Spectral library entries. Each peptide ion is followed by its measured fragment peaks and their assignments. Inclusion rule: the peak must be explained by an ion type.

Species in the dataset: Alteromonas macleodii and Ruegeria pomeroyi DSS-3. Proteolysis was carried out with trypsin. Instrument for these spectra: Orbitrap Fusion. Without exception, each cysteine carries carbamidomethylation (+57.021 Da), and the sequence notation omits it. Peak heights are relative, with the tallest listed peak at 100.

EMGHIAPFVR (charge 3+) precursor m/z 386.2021
157.133 19 IA-CO internal
158.092 12 y1-NH3
167.093 19 GH-CO internal
175.119 70 y1
185.128 13 IA internal
195.088 34 GH internal
217.133 19 PF-CO internal
219.149 12 FV-CO internal
233.095 5 a2
245.128 22 PF internal
247.143 5 FV internal
257.161 15 y2-NH3
259.658 25 y4++
274.187 39 y2
308.171 12 GHI internal
322.187 4 HIA internal
326.127 5 MGH internal
344.196 4 PFV internal
404.228 7 y3-NH3
421.255 63 y3
437.160 100 b4-H2O
455.172 5 b4
501.282 12 y4-NH3
518.308 98 y4
550.244 46 b5-H2O
589.345 24 y5
621.280 22 b6-H2O
702.430 20 y6
ID confidence: 99%

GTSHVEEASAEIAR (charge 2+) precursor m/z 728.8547
158.093 2 y1-NH3
175.119 13 y1
197.103 7 SH-CO internal
201.087 2 EA internal
207.087 3 SH-H2O internal
209.140 8 HV-CO internal
225.098 16 SH internal
228.098 2 b3-H2O
229.130 3 y2-NH3
237.134 9 HV internal
246.155 4 y2
288.118 2 EAS internal
324.167 5 SHV internal
342.215 2 y3-NH3
355.172 23 a4
359.239 9 y3
365.156 15 b4-H2O
383.167 33 b4
453.212 2 SHVE internal
454.241 22 a5
464.224 8 b5-H2O
482.235 27 b5
488.282 3 y4
559.320 5 y5
583.283 3 a6
593.267 2 b6-H2O
597.299 2 y11-H2O++
606.303 26 y11++
611.278 8 b6
640.812 3 y12-H2O++
646.351 15 y6
649.818 9 y12++
717.387 23 y7
719.848 12 precursor-H2O++
722.311 2 b7-H2O
740.316 5 b7
793.348 2 b8-H2O
811.361 3 b8
828.419 3 y8-H2O
846.429 28 y8
957.464 8 y9-H2O
975.473 100 y9
1056.532 2 y10-H2O
1074.541 56 y10
1098.461 4 b11
1298.631 2 y12
ID confidence: 99%